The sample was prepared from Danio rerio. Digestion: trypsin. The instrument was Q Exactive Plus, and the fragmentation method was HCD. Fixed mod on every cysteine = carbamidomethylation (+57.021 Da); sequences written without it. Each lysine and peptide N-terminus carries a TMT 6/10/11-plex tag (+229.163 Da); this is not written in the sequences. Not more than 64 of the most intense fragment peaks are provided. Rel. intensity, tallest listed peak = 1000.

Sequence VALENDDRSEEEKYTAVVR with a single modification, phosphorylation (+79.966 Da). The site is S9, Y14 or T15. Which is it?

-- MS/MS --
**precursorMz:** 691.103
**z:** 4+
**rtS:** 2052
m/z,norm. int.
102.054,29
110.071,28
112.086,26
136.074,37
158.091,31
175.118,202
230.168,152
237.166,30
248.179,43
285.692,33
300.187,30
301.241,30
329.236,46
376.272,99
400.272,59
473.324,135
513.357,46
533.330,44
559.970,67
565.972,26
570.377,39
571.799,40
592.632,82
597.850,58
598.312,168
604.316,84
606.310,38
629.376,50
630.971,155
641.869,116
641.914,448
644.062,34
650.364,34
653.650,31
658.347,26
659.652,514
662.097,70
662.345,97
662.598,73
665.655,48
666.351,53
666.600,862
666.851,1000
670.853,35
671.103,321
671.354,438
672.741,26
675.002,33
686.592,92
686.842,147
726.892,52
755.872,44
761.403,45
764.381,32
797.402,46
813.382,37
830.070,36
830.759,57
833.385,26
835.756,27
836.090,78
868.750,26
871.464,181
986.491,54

It is on S9, making the peptide VALENDDRS[Phospho]EEEKYTAVVR. The ion evidence from y7++ at 533.330, y8++ at 597.850 and y10++ at 726.892 matches a modified S9 and not a modification on Y14. Placement on S9 fits y7++ at 533.330, y8++ at 597.850 and y10++ at 726.892; placement on T15 does not.

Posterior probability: 0.99
Matched peaks: 102.05 is immonium E | 112.09 is immonium R-NH3 | 136.07 is immonium Y | 158.09 is y1-NH3 | 175.12 is y1 | 230.17 is intact tag | 301.24 is a1 | 329.24 is b1 | 400.27 is b2 | 513.36 is b3 | 533.33 is y7++ | 571.80 is b8++ | 592.63 is y12+++ | 597.85 is y8++ | 606.31 is b9-H3PO4++ | 630.97 is y13+++ | 650.36 is int EKY | 666.60 is precursor-H3PO4++++ | 666.85 is precursor-H3PO4++++ 13C | 686.59 is precursor-H2O++++ | 686.84 is precursor-NH3++++ | 726.89 is y10++ | 761.40 is y11-H3PO4++ | 830.07 is b17+++ | 871.46 is b6 | 986.49 is b7